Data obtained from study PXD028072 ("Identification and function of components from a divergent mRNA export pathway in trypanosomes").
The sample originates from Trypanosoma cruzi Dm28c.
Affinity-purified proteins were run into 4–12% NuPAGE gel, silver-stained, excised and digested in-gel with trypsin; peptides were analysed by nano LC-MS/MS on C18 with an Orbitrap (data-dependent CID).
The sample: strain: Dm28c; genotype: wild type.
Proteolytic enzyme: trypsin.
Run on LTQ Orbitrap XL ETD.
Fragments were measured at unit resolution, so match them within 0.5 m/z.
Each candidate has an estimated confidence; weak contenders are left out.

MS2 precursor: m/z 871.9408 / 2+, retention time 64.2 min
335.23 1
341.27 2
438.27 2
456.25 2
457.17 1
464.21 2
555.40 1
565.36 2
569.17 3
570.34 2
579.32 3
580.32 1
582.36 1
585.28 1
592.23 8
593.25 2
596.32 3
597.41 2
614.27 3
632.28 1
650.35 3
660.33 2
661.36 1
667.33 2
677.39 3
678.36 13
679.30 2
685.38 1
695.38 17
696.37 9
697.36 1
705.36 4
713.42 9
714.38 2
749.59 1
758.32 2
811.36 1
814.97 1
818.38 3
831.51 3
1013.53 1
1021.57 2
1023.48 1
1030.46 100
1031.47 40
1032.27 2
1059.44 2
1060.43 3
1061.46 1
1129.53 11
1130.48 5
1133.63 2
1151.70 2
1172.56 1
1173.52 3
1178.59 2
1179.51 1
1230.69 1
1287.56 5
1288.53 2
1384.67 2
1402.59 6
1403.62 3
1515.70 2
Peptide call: NLLDGTVPDLIQEC(+57.02)R
Confidence: confident
Modifications: carbamidomethylation on C14
Formula: C73H123N21O26S
Mass error: +0.1 ppm
Cleavages seen: 8 of 14
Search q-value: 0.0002
Source protein: Glucosamine-6-phosphate isomerase (TCDM_02681, V5BVI6)
Order not fixed by the main ion series: N1-L2, G5-T6, P8-D9, Q12-R15
Peak annotations:
335.23 1 ?
341.27 2 ?
438.27 2 ?
456.25 2 b4
457.17 1 ?
464.21 2 ?
555.40 1 ?
565.36 2 ?
569.17 3 ?
570.34 2 ?
579.32 3 ?
580.32 1 ?
582.36 1 ?
585.28 1 ?
592.23 8 y4
593.25 2 y4 isotope
596.32 3 b6-H2O
597.41 2 ?
614.27 3 b6
632.28 1 ?
650.35 3 ?
660.33 2 ?
661.36 1 ?
667.33 2 ?
677.39 3 ?
678.36 13 ?
679.30 2 ?
685.38 1 ?
695.38 17 b7-H2O
696.37 9 ?
697.36 1 ?
705.36 4 y5
713.42 9 b7
714.38 2 b7 isotope
749.59 1 ?
758.32 2 y13^2+
811.36 1 ?
814.97 1 ?
818.38 3 y6
831.51 3 ?
1013.53 1 ?
1021.57 2 ?
1023.48 1 ?
1030.46 100 y8
1031.47 40 y8 isotope
1032.27 2 ?
1059.44 2 ?
1060.43 3 ?
1061.46 1 ?
1129.53 11 y9
1130.48 5 y9 isotope
1133.63 2 ?
1151.70 2 b11
1172.56 1 ?
1173.52 3 ?
1178.59 2 ?
1179.51 1 ?
1230.69 1 ?
1287.56 5 y11
1288.53 2 y11 isotope
1384.67 2 ?
1402.59 6 y12
1403.62 3 y12 isotope
1515.70 2 ?